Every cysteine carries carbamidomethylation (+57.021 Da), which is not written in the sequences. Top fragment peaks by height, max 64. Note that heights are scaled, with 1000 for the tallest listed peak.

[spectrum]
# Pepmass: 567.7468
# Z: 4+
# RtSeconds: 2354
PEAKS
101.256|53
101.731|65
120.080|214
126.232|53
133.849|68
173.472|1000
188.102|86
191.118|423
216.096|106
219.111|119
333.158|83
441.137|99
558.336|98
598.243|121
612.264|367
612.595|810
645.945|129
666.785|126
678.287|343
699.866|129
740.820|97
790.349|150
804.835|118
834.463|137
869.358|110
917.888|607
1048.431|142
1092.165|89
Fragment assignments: 790.349 y6+, 1048.431 y8+, 598.243 y9++, 666.785 y10++, 804.835 y12++, 869.358 y13++, 917.888 y14++, 612.264 y14+++, 645.945 y15+++, 219.111 b2+, 333.158 b3+, 191.118 a2+, 188.102 int(NT-CO), 216.096 int(NT), 120.080 immonium F
Potential peptides:
- AFNTPEEFHFEEGEYHER: high
Calculated mass: 2266.9556 Da
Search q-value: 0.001
Protein's organism: Schizosaccharomyces japonicus

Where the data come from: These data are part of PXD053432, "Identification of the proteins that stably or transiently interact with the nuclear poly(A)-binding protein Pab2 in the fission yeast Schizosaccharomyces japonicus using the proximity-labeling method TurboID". The sample was obtained from Schizosaccharomyces japonicus. Proteins were subjected to digestion with trypsin. Instrument used: Orbitrap Fusion. Fragmentation used: HCD.